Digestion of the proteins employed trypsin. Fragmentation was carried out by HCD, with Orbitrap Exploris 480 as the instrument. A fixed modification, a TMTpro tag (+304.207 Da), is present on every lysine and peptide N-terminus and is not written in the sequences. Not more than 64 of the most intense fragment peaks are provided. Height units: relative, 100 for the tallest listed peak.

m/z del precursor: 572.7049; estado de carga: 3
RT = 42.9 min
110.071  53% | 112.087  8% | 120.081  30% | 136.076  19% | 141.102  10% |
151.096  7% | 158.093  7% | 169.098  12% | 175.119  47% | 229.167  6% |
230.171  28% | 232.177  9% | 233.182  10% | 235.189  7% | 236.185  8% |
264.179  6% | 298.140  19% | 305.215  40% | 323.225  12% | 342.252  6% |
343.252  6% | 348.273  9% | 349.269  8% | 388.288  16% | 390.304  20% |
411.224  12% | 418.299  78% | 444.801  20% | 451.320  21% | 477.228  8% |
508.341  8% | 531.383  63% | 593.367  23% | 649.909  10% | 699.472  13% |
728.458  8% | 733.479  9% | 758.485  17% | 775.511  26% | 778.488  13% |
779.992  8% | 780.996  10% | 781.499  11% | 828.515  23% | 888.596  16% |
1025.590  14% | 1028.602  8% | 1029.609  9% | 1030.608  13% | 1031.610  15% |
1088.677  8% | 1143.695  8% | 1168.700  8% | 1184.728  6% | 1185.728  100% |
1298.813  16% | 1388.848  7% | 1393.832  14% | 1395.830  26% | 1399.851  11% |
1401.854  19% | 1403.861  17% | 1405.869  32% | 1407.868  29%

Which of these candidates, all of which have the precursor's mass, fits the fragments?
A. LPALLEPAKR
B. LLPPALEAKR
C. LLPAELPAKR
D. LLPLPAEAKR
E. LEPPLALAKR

Best fit: C
Matched b and y ions by option: 6 for A, 8 for B, 13 for C, 8 for D and 4 for E.

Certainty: 99%
Peak labels:
112.087 → imm(R-NH3)
141.102 → PA-CO internal
158.093 → y1-NH3
169.098 → PA internal
175.119 → y1
298.140 → PAE internal
305.215 → intact tag
390.304 → a1
411.224 → LPAE internal
418.299 → b1
444.801 → y5²⁺
531.383 → b2
593.367 → y8²⁺
649.909 → y9²⁺
699.472 → b4
758.485 → y4-NH3
775.511 → y4
828.515 → b5
888.596 → y5
1088.677 → y7
1168.700 → y8-NH3
1185.728 → y8
1298.813 → y9